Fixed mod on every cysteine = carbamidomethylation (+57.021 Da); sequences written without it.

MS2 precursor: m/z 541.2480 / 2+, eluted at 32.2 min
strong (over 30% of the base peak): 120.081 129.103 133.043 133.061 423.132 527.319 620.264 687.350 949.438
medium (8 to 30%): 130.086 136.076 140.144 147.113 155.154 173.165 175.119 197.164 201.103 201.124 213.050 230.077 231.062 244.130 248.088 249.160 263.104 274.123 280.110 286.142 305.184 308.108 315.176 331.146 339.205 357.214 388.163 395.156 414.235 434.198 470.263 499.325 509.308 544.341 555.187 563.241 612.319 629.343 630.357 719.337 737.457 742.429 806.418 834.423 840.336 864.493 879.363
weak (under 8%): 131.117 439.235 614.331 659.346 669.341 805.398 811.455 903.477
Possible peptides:
- KDLGLCFDN (90%)
Mods: only the fixed ones
Formula: C46H72N12O16S
Theoretical neutral mass: 1080.4910 Da
Matched intensity: 47%
Species: Homo sapiens
Cleavage: one end was not made by the enzyme
Stretches of unproven order: K1-D2
Ions assigned: y1 +N at 133.06, y2 +D at 248.09, y3 +F at 395.16, y4 +C at 555.19, b2 +KD at 244.13, b3 +L at 357.21, b4 +G at 414.24, b5 +L at 527.32, b6 +C at 687.35, b7 +F at 834.42, b8 +D at 949.44, y2-H2O at 230.08, y2-NH3 at 231.06, b3-H2O at 339.21, b5-H2O at 509.31, b6-H2O at 669.34, a5 at 499.33, a7 at 806.42, DLG internal at 286.14, GLC internal at 331.15, CFD internal at 423.13, Imm-F at 120.08, Imm-C(cam) at 133.04

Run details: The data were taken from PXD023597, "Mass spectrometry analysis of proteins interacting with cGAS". The sample was prepared from Homo sapiens. Conditions of this sample: strain: HEK293A; material: cell lysate immunoprecipitate; extract: S-protein agarose pull-down, SDS-PAGE gel slices, trypsin digest. The protein sample was treated with trypsin for digestion. The instrument was LTQ Orbitrap Elite, and the fragmentation method was HCD.